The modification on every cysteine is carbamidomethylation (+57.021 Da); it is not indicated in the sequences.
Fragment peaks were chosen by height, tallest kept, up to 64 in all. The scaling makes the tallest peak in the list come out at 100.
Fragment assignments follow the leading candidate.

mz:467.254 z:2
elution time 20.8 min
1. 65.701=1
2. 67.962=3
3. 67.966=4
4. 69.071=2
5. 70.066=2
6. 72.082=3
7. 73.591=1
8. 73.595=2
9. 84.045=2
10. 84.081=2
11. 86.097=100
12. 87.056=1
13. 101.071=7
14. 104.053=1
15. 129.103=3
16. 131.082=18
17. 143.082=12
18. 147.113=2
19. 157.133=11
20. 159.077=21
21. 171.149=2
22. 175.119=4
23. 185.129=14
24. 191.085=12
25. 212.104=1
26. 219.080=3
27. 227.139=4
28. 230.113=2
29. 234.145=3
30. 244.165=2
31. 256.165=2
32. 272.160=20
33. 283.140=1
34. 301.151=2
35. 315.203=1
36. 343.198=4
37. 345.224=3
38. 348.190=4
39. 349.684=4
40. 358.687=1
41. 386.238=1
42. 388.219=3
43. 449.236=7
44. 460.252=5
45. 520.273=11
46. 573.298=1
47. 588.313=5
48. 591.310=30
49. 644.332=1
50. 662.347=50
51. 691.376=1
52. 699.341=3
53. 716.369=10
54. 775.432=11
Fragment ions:
84.081	K-17 immonium
86.097	L/I immonium
87.056	N immonium
129.103	y1-18
131.082	a2
143.082	AA internal
147.113	y1
157.133	AI-28 internal
159.077	b2
185.129	AI internal
234.145	y2
244.165	a3
256.165	AIA internal
272.160	b3
315.203	a4
343.198	b4
348.190	y3
388.219	y8^2+
449.236	y4
520.273	y5
573.298	y6-18
591.310	y6
644.332	y7-18
662.347	y7
775.432	y8
Top hit: SAIAAATNSK, high, 99%
Modified residues: none
Formula: C38H68N12O15
Monoisotopic mass: 932.4927 Da
Matched intensity: 78%
Bonds covered: 8 of 9
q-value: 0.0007
From protein: Lam-3 (WBGene00109058, A0A2A6BM23)
Protein's organism: Pristionchus pacificus
Neutral mass: 932.493 Da

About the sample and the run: Species in the dataset: Caenorhabditis briggsae and Pristionchus pacificus. Sample details: material: whole animals (gravid adults); genotype: wild type; treatment: IgG control (rabbit IgG); time: adult; extract: immunoprecipitation. Protein cleavage by trypsin. Fragment spectra were generated by HCD and measured on Q Exactive Plus.